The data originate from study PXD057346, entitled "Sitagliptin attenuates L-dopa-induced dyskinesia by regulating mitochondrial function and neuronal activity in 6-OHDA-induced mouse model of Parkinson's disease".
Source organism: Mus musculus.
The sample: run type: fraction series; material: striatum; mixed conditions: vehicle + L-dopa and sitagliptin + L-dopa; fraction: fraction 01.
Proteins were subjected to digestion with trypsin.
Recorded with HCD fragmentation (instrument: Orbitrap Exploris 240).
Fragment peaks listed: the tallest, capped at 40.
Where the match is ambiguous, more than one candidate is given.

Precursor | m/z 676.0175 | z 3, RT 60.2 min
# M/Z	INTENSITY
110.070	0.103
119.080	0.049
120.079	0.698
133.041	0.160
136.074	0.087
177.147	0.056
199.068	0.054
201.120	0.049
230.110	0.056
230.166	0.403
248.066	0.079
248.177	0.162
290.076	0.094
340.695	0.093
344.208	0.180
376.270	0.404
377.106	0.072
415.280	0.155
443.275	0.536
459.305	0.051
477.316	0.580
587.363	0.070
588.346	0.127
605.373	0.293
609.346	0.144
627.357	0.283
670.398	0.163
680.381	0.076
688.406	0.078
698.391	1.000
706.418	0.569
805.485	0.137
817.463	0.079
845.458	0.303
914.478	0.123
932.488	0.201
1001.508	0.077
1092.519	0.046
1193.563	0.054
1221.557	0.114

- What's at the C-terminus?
  Lysine, written K.

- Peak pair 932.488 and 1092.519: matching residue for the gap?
  The gap amounts to 160.031; the matching residue is cysteine (C) with carbamidomethylation at residue mass 160.031.

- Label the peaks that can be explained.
  120.079,imm F
133.041,imm C(cam)
201.120,int(VT)
230.110,int(TQ)
230.166,whole tag
248.066,int(SC[+57.0215])
290.076,int(C[+57.0215]E)
344.208,b1
376.270,y1
377.106,int(SC[+57.0215]E)
415.280,a2
443.275,b2
459.305,y2-H2O
477.316,y2
587.363,y3-H2O
588.346,y3-NH3
605.373,y3
609.346,b4-H2O
627.357,b4
670.398,a5
680.381,b5-H2O
688.406,y4-H2O
698.391,b5
706.418,y4
805.485,y5
817.463,a6
845.458,b6
914.478,b7-H2O
932.488,b7
1092.519,b8
1193.563,a9
1221.557,b9

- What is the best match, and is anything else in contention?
  - [+229.1629]-NVPSAFSC[+57.0215]EVTQTK[+229.1629] - very strong, 99%

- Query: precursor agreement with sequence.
  The m/z should be 676.0275 in theory, so the error is -14.8 ppm.

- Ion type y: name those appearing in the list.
  y1, y2, y3, y4 and y5.

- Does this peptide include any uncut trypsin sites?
  Zero.

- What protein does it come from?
  Folliculin-interacting protein 1 (Fnip1, Q68FD7), residues 737 to 750.